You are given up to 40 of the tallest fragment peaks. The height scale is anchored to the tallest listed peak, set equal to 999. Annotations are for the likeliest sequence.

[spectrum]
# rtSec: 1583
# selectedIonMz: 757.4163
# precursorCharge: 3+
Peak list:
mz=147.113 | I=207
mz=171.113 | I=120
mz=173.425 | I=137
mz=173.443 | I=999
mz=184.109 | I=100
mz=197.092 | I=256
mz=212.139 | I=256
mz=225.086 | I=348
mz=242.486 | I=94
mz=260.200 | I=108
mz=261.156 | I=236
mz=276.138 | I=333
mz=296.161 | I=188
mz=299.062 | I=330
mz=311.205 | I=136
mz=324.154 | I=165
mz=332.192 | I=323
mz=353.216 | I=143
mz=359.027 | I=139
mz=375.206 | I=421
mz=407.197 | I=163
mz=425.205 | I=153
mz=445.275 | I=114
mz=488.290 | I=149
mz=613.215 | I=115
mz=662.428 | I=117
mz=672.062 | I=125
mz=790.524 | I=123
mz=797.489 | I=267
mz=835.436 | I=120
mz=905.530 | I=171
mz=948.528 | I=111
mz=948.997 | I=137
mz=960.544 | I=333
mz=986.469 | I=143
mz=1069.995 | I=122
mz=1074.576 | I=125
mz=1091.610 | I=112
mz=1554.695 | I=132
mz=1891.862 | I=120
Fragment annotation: {"y1": 147.11, "b2-CH4SO": 212.14, "y2": 261.16, "b2": 276.14, "y3": 332.19, "int PAIA": 353.22, "b3": 375.21, "y4": 445.28, "b4": 488.29, "y8": 797.49, "y18++": 835.44, "y20++": 948.53, "y9": 960.54}
Candidates:
  M[+15.9949]KVLLSGGGTGGHVYPAIAIANK [99%]
Formula: C101H168N28O29S | Bonds covered: 10 of 22 | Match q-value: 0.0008 | Source protein: UDP-N-acetylglucosamine--N-acetylmuramyl-(pentapeptide) pyrophosphoryl-undecaprenol N-acetylglucosamine transferase (murG, Q182Y6) | Species: Clostridioides difficile | Measured neutral mass: 2269.227 Da | Order not fixed by the main ion series: M1-K2, S6-V14, P16-A19

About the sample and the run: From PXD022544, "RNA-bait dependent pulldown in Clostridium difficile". The sample was prepared from Clostridioides difficile 630. RNA-binding proteins of Clostridium difficile strain 630 were captured from cell lysate with biotinylated bait RNAs on streptavidin beads and identified by mass spectrometry. Enzyme: trypsin. Spectra were recorded on Orbitrap Fusion using HCD fragmentation.